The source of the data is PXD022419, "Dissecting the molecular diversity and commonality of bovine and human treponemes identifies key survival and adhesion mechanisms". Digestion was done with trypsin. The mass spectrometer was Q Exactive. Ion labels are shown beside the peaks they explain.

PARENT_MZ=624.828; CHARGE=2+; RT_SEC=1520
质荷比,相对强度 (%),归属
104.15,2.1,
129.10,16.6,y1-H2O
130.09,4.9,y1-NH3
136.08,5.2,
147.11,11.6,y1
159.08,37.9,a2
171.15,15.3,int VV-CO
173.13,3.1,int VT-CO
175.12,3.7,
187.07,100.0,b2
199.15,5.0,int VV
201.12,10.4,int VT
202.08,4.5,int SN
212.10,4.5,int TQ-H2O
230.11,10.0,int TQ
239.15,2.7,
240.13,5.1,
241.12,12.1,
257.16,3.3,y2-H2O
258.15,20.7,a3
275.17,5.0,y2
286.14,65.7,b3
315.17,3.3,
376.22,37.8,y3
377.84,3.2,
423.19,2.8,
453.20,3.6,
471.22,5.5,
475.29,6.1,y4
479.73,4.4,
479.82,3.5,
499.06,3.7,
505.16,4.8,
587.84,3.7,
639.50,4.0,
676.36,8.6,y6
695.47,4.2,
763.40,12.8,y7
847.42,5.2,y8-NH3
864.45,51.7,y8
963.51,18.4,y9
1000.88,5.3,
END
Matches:
* DAVVTSNSVTQK: almost certain, 99%
Cleavages seen: 9 of 11
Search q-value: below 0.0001
Residues the ladder does not order: D1-A2, N7-S8